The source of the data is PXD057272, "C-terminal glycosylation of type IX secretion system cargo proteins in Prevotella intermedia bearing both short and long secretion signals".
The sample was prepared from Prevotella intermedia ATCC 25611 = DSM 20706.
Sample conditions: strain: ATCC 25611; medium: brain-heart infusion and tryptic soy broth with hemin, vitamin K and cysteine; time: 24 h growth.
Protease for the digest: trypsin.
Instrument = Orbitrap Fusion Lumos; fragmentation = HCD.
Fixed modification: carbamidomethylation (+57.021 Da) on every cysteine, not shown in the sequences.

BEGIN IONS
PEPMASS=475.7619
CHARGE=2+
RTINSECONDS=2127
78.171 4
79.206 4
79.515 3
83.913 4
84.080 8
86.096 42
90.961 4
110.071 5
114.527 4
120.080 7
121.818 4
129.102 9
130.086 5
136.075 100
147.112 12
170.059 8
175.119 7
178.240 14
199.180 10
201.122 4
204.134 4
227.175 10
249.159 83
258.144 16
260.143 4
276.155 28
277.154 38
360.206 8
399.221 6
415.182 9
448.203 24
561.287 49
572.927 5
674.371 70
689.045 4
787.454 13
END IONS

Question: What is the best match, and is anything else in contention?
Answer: {"YLILGDEK": "firm"}

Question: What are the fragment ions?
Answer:
84.080,immonium K-NH3
86.096,immonium L/I
129.102,y1-H2O
130.086,y1-NH3
136.075,immonium Y
147.112,y1
199.180,internal LI-CO
227.175,internal LI
249.159,a2
258.144,y2-H2O
276.155,y2
277.154,b2
399.221,internal ILGD
415.182,internal LGDE
448.203,y4
561.287,y5
674.371,y6
787.454,y7

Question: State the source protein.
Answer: Peptidase M16 (CTM58_01135, A0A2M8TSA9), residues 941 to 948 (other genes whose proteins hold it: 10).

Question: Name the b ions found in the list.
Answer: b2.

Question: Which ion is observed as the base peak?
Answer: Peak m/z 136.075 -> immonium Y: the immonium ion of tyrosine.

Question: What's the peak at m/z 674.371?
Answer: m/z 674.371 is assigned as y6, that is, the last 6 residues (ILGDEK), charge 1+.